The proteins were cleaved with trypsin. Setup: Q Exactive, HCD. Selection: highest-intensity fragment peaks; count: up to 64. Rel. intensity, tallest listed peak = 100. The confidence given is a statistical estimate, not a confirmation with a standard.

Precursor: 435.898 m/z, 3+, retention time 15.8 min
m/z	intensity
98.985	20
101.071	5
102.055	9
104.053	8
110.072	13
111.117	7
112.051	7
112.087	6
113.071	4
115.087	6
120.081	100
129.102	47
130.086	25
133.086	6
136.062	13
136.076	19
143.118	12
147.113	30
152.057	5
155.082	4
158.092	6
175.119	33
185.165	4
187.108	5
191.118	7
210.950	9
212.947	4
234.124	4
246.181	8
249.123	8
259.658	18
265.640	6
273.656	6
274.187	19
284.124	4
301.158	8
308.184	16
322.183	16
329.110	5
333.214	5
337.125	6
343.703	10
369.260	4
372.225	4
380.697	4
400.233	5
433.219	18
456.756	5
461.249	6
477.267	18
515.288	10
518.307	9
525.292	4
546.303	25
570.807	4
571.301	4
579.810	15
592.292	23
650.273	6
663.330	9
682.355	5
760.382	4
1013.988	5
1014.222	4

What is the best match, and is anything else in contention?
FERLPADGSSVK 99%

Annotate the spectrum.
120.08 [imm(F)], 129.10 [y1-H2O], 147.11 [y1], 546.30 [b4], 130.09 [y1-NH3], 592.29 [y6], 477.27 [y5], 433.22 [b3], 322.18 [b5^2+], 579.81 [y11^2+], 515.29 [y10^2+], 518.31 [a4], 663.33 [y7], 102.06 [imm(E)], 249.12 [a2], 246.18 [y2], 112.09 [imm(R-NH3)], 273.66 [b4^2+], 187.11 [internal SV], 333.21 [y3], 570.81 [y11-H2O^2+], 284.12 [internal PAD], 760.38 [y8], 380.70 [y8^2+], 571.30 [y11-NH3^2+]

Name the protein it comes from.
Threonine synthase (CCNA_03510, A0A0H3CCG0), residues 444 to 455.

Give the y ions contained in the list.
y1, y2, y3, y5, y6, y7, y8, y10 and y11.

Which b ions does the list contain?
b3, b4 and b5.